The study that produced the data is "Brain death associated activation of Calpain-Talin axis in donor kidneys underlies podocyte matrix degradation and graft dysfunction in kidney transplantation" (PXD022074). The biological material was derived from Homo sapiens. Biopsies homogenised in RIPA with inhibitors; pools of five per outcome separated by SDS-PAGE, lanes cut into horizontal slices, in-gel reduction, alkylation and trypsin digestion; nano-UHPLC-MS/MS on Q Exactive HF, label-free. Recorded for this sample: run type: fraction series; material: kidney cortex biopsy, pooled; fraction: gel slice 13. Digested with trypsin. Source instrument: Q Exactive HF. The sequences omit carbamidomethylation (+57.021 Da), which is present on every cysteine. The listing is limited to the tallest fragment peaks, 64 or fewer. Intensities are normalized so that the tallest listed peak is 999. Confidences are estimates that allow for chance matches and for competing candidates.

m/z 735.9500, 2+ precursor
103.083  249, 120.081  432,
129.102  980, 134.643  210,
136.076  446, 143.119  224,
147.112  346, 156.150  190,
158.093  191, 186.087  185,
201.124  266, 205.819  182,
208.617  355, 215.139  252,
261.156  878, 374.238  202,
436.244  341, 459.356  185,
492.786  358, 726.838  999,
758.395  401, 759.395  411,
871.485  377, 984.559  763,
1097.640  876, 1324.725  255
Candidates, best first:
- RAVMVSNILLINK 90%
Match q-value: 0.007
From protein: Guanine deaminase (GDA, Q9Y2T3)
Organism: Homo sapiens
Observed mass: 1469.885 Da
Stretches of unproven order: R1-N7
Identified fragments:
103.083  249 = unknown, 120.081  432 = unknown,
129.102  980 = y1-H2O+, 134.643  210 = unknown,
136.076  446 = unknown, 143.119  224 = unknown,
147.112  346 = y1+, 156.150  190 = unknown,
158.093  191 = unknown, 186.087  185 = unknown,
201.124  266 = unknown, 205.819  182 = unknown,
208.617  355 = unknown, 215.139  252 = unknown,
261.156  878 = y2+, 374.238  202 = y3+,
436.244  341 = b8++, 459.356  185 = unknown,
492.786  358 = b9++, 726.838  999 = unknown,
758.395  401 = b7+, 759.395  411 = unknown,
871.485  377 = b8+, 984.559  763 = b9+,
1097.640  876 = b10+, 1324.725  255 = unknown